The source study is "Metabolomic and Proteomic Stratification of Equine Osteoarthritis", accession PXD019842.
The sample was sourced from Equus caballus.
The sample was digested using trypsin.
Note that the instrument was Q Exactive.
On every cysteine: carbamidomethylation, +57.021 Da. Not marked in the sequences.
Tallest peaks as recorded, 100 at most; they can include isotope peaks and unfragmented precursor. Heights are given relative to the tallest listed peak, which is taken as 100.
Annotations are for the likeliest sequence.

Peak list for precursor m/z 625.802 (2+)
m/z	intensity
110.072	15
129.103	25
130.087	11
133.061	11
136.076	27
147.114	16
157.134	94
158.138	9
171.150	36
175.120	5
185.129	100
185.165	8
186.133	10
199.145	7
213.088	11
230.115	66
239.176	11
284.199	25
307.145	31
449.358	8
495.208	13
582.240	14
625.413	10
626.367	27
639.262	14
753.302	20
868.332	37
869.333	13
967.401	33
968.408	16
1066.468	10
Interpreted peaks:
147.114 → y1
307.145 → y2
495.208 → y4
582.240 → y5
639.262 → y6
753.302 → y7
868.332 → y8
967.401 → y9
1066.468 → y10
185.129 → b2
284.199 → b3
129.103 → y1-H2O
130.087 → y1-NH3
157.134 → a2
171.150 → internal VV-CO
199.145 → internal VV
158.138 → a2 M+1
186.133 → b2 M+1
869.333 → y8 M+1
968.408 → y9 M+1
Proposed peptide: ALVVDNGSGMCK
Match confidence: 0.99
Modifications: only the fixed ones
Elemental formula: C50H87N15O18S2
Bond coverage: 9 of 11
Peptide ends: one end was not made by the enzyme